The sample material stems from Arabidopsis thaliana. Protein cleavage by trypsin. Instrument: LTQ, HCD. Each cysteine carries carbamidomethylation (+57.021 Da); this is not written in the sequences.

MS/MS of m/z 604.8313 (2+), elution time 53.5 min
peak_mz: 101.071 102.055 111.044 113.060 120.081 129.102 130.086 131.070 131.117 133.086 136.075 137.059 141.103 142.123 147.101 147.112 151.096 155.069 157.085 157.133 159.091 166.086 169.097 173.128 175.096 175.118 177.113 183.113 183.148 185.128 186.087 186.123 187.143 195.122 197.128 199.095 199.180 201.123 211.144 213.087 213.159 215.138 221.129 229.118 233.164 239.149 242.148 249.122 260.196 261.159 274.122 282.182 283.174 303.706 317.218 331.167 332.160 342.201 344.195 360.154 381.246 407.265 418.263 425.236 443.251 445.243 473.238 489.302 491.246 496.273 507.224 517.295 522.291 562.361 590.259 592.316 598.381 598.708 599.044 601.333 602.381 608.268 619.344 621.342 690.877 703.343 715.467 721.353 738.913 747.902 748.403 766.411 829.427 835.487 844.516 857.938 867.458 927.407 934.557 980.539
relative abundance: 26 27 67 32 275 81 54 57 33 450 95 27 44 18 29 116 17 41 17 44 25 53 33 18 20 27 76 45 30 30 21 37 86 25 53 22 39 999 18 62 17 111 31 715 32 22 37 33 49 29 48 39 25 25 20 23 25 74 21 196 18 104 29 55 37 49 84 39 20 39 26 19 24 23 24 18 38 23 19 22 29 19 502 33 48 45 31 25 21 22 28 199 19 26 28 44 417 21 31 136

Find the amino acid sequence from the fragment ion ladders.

The precursor at m/z 604.8313, charge 2+, has a neutral mass of 1207.648 Da.

y ladder as read from the C-terminus, with water plus a proton (19.018) as the base:
y1 147.112: +128.094 = K
y2 260.196: +113.084 = L/I
y3 407.265: +147.069 = F
y4 522.291: +115.026 = D
y5 619.344: +97.053 = P
y6 766.411: +147.067 = F
y7 867.458: +101.047 = T
y8 980.539: +113.081 = L/I
Remaining mass between the last y ion and MH+: 228.12 = possibly D + L/I, or E + V (order not shown)

Beginning at a proton (1.007), read the b ions from the N-terminus:
b2 229.118: +228.111 = possibly D + L/I, or E + V, or M + P (order not shown)
b3 342.201: +113.083 = L/I
b4 443.251: +101.050 = T

Partial sequence: <gap 228.111>LTFPDFLK. Any L could be I.

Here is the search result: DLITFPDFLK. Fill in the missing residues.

DL accounts for the 228.111 gap (calc. 228.111).
The peptide's calculated mass is 1207.649 Da.

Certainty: confident
Explained peaks: 147.112 [y1]; 260.196 [y2]; 407.265 [y3]; 522.291 [y4]; 619.344 [y5]; 766.411 [y6]; 867.458 [y7]; 980.539 [y8]; 229.118 [b2]; 342.201 [b3]; 443.251 [b4]; 129.102 [y1-H2O]; 130.086 [y1-NH3]; 601.333 [y5-H2O]; 748.403 [y6-H2O]; 425.236 [b4-H2O]; 201.123 [a2]; 187.143 [IT-CO internal]; 197.128 [IT-H2O internal]; 213.087 [PD internal]; 215.138 [IT internal]; 221.129 [TF-CO internal]; 233.164 [FL-CO internal]; 249.122 [TF internal]; 261.159 [FL internal]; 360.154 [FPD internal]; 473.238 [PDFL internal]; 507.224 [FPDF internal]; 120.081 [imm F]